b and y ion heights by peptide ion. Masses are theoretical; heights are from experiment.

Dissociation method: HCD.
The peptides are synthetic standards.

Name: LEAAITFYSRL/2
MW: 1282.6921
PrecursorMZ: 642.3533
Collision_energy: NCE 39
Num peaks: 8
132.102 42 y1
243.134 100 b2
314.171 38 b3
685.367 32 y5
786.414 66 y6
899.499 22 y7
970.536 27 y8
1041.573 46 y9

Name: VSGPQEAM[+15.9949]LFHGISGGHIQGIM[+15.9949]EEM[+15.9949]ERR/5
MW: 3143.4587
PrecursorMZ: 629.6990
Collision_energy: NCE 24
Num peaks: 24
166.114 34 y2++
175.119 14 y1
187.108 100 b2
244.129 10 b3
338.144 5 y7+++
368.674 17 y5++
469.241 7 b5
475.227 12 y11+++
506.713 8 y7++
563.255 36 y8++
574.607 9 b17+++
591.766 22 y9++
607.287 22 b11++
607.298 22 y4
644.640 32 y17+++
655.795 24 y10++
669.320 10 b7
690.327 33 y18+++
692.340 9 b13++
712.337 16 y11++
736.341 28 y5
739.349 11 y19+++
849.735 14 y22+++
892.749 25 y23+++

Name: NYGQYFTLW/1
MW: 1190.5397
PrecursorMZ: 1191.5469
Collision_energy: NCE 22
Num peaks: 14
205.097 1 y1
278.114 6 b2
318.181 4 y2
335.135 1 b3
419.229 3 y3
463.194 18 b4
566.297 11 y4
626.257 41 b5
729.361 21 y5
773.325 48 b6
874.373 47 b7
914.441 12 y7
987.457 100 b8
1077.504 6 y8

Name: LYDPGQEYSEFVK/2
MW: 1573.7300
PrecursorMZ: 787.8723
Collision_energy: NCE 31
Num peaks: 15
147.113 25 y1
246.181 6 y2
277.155 19 b2
392.182 22 b3
393.250 8 y3
522.292 5 y4
592.285 81 y10++
609.324 21 y5
649.799 11 y11++
772.388 27 y6
901.430 32 y7
1029.489 12 y8
1086.510 36 y9
1183.563 100 y10
1298.590 24 y11